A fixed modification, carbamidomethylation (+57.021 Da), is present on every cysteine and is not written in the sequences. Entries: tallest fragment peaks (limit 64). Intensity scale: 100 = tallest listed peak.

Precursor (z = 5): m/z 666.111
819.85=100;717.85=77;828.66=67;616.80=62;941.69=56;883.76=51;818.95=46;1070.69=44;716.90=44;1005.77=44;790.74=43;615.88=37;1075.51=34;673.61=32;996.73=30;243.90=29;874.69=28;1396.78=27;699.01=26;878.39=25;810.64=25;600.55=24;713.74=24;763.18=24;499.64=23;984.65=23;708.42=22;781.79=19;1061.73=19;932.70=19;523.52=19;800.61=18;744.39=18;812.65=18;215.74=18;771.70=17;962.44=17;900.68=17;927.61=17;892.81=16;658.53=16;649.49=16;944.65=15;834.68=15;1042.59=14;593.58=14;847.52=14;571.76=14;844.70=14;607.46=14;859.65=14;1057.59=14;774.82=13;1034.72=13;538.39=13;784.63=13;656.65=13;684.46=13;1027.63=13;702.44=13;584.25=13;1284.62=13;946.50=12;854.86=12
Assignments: 883.76 -> y14^2, 818.95 -> y13^2, 716.90 -> y11^2, 1005.77 -> y16^2, 790.74 -> y12^2, 615.88 -> y9^2, 1075.51 -> b10, 673.61 -> y10^2, 874.69 -> b16^2 or y14-H2O^2, 1396.78 -> y24-H2O^2, 538.39 -> b10^2, 684.46 -> y5-NH3 or b6-NH3, 1027.63 -> y8-NH3 or y26-H2O^3, 946.50 -> b9
Proposed peptide: IDCKPSGTSELEEDEGFSDWSQKLEQRR - 0.90
Modified residues: only the fixed ones
Chemical formula: C139H216N40O53S
Theoretical neutral mass: 3325.5157 Da
Intensity explained: 27%
Bond coverage: 9 of 27
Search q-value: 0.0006
Protein match: Lymphocyte-specific protein 1 isoform X1 (LSP1, A0A6J0T741)
Measured neutral mass: 3325.519 Da
Residues the ladder does not order: I1-S9, L11-E12, E13-D14, W20-R28

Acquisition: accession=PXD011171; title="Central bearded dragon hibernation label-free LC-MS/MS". This sample is of Pogona vitticeps origin. Proteolytic enzyme: trypsin. MS instrument: Orbitrap Fusion Lumos. Expect fragment mass errors of up to 0.5 m/z.